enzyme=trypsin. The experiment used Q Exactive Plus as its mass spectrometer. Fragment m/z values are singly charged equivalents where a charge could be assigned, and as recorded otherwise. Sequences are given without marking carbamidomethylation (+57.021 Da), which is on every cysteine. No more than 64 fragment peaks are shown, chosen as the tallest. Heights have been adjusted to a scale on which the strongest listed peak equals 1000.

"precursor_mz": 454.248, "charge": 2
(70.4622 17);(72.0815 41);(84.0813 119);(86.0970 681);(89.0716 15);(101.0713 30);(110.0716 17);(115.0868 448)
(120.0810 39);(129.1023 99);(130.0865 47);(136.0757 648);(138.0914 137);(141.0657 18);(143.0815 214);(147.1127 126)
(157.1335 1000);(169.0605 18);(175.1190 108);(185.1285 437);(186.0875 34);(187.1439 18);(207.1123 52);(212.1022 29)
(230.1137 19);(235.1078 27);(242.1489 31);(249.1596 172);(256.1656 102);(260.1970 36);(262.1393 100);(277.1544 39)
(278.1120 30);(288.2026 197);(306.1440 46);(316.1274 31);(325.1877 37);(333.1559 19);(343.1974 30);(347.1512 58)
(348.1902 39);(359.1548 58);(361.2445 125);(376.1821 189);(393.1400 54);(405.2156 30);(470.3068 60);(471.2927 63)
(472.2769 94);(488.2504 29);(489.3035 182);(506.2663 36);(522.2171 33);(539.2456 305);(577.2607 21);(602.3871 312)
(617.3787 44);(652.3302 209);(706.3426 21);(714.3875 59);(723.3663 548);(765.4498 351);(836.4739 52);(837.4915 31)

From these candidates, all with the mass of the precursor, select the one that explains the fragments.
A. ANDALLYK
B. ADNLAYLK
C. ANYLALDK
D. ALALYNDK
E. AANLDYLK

The answer is D. Ion types: b and y; matched: 2 for A, 2 for B, 3 for C, 8 for D and 3 for E.

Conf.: very high, 99%
Labelled peaks: immonium K-NH3 at 84.08, immonium L/I at 86.10, y1-H2O at 129.10, y1-NH3 at 130.09, immonium Y at 136.08, y1 at 147.11, a2 at 157.13, b2 at 185.13, LY-CO internal at 249.16, b3 at 256.17, y2 at 262.14, LY internal at 277.15, YN internal at 278.11, ALY internal at 348.19, y3-NH3 at 359.15, y3 at 376.18, YND internal at 393.14, y4-NH3 at 522.22, y4 at 539.25, y5 at 652.33, y6-NH3 at 706.34, y6 at 723.37